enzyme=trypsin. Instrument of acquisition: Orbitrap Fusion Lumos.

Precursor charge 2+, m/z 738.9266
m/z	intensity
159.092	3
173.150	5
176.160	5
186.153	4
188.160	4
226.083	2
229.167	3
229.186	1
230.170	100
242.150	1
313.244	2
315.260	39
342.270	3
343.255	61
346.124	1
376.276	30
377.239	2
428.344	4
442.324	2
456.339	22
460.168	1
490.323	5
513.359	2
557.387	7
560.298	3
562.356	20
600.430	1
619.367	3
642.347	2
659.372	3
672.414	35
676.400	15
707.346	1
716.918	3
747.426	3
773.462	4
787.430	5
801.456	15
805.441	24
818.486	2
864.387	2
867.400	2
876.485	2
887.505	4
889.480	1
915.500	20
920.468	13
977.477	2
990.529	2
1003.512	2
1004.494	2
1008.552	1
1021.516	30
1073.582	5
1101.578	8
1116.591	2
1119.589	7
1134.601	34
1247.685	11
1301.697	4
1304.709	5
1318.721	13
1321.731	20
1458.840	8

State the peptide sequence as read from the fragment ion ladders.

The precursor at m/z 738.9266 with charge 2+ has a neutral mass of 1475.839 Da.

y series, C-terminal end first, starting from the mass of water plus a proton (19.018):
y1 376.276: +357.258 = K(+229.16)
y2 562.356: +186.080 = W
y3 676.400: +114.044 = N
y4 805.441: +129.041 = E
y5 920.468: +115.027 = D
y6 1021.516: +101.048 = T
y7 1134.601: +113.085 = L/I
Mass difference, last y ion to MH+: 342.24 = L/I with the terminal +229.16

b fragments, read from the N-terminus, starting with one proton (1.007):
b1 343.255: +342.248 = L/I with the terminal +229.16
b2 456.339: +113.084 = L/I
b3 557.387: +101.048 = T
b4 672.414: +115.027 = D
b5 801.456: +129.042 = E
b6 915.500: +114.044 = N
b7 1101.578: +186.078 = W
From the final b ion to the whole peptide (MH+ minus water): 357.26 = K(+229.16)

Calculated mass 1475.839 Da; matched peptide [+229.1629]-IITDENWK[+229.1629]. The masses do not tell L from I, so that choice is not read from the ladders.

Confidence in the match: 0.99
Ions assigned: 376.276 y1, 562.356 y2, 676.400 y3, 805.441 y4, 920.468 y5, 1021.516 y6, 1134.601 y7, 343.255 b1, 456.339 b2, 557.387 b3, 672.414 b4, 801.456 b5, 915.500 b6, 1101.578 b7, 659.372 y3-17, 787.430 y4-18, 1003.512 y6-18, 1004.494 y6-17, 1116.591 y7-18, 315.260 a1, 428.344 a2, 773.462 a5, 887.505 a6, 1073.582 a7, 346.124 int TDE, 460.168 int TDEN, 159.092 W immonium, 230.170 intact tag